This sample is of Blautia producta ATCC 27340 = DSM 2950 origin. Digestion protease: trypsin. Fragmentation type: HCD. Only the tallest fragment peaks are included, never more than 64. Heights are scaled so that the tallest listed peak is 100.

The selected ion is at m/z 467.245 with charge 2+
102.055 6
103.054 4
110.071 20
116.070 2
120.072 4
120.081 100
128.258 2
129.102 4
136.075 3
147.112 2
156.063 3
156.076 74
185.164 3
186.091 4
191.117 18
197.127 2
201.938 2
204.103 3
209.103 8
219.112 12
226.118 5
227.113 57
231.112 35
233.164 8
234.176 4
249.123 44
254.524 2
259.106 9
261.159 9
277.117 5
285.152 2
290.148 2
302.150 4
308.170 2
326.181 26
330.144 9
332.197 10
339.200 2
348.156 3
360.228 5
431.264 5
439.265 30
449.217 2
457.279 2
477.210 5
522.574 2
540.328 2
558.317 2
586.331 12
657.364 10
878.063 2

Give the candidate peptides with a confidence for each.
EFAFLVAH
Confidence: confident

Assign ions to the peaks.
102.055: a1+, 110.071: imm H, 120.081: imm F, 156.076: y1+, 191.117: int. FA-CO, 209.103: y2-H2O+, 219.112: int. FA, 227.113: y2+, 233.164: int. FL-CO, 249.123: a2+, 259.106: b2-H2O+, 261.159: int. FL, 277.117: b2+, 308.170: y3-H2O+, 326.181: y3+, 330.144: b3-H2O+, 332.197: int. AFL, 348.156: b3+, 360.228: int. FLV, 431.264: int. AFLV, 439.265: y4+, 477.210: b4-H2O+, 586.331: y5+, 657.364: y6+

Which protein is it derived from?
Endoribonuclease YbeY (ybeY, A0ABX6J3N2), residues 123 to 130.